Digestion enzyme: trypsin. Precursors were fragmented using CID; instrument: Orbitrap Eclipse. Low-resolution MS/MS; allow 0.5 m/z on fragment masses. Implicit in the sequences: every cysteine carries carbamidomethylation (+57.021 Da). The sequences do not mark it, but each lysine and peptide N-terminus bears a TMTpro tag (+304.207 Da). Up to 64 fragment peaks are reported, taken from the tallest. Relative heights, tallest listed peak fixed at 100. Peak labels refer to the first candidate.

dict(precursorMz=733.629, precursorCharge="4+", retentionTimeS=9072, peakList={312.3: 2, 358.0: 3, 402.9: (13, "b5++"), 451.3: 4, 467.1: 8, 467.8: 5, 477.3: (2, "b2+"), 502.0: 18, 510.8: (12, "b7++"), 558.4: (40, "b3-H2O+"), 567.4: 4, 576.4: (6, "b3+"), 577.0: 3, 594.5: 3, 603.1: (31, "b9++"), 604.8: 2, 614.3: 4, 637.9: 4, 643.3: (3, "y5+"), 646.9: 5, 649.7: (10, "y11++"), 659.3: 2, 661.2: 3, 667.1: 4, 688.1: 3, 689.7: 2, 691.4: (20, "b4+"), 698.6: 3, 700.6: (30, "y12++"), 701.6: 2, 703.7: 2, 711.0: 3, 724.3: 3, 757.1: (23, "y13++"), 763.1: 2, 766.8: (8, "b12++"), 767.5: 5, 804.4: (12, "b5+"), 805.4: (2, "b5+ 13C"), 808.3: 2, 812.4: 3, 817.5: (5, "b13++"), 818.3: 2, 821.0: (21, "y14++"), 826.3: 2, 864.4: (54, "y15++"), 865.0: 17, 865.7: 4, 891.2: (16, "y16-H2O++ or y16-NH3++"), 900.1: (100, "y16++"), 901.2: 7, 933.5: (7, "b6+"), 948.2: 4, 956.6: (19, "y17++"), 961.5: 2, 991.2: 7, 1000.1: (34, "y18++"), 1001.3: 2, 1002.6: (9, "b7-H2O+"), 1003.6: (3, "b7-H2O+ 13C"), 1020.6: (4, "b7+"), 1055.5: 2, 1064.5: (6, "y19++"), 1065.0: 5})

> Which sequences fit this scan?
TAVDLESLASQLTADLQEVSEDHR
Probability correct: 99%
Lower-ranked matches: -

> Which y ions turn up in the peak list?
y5, y11, y12, y13, y14, y15, y16, y17, y18 and y19.